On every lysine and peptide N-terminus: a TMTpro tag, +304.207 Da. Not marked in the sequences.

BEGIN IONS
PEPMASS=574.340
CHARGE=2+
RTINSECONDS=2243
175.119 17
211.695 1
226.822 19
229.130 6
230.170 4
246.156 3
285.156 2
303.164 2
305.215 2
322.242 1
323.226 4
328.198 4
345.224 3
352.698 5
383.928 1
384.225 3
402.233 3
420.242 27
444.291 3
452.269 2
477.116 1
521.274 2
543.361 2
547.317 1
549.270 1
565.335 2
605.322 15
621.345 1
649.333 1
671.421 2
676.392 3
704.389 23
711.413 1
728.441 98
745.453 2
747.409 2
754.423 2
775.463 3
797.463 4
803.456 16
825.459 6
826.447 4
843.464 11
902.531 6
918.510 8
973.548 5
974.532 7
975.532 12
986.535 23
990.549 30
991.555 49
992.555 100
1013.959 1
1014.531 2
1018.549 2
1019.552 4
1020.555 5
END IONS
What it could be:
1. N(+0.98)GQVVVAR (confidence 0.99)
Mods: deamidation on N1 | Bond coverage: 7 of 7
Identified fragments:
y1	175.119
y2	246.156
y3	345.224
y4	444.291
y5	543.361
y6	671.421
y7	728.441
b1	420.242
b3	605.322
b4	704.389
b5	803.456
b6	902.531
y2-NH3	229.130
y3-NH3	328.198
y7-NH3	711.413
a4	676.392
a5	775.463
parent-H2O++	565.335
GQV internal	285.156
GQVV internal	384.225
intact tag	305.215

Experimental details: Protease used: trypsin. Spectra from Orbitrap Fusion Lumos.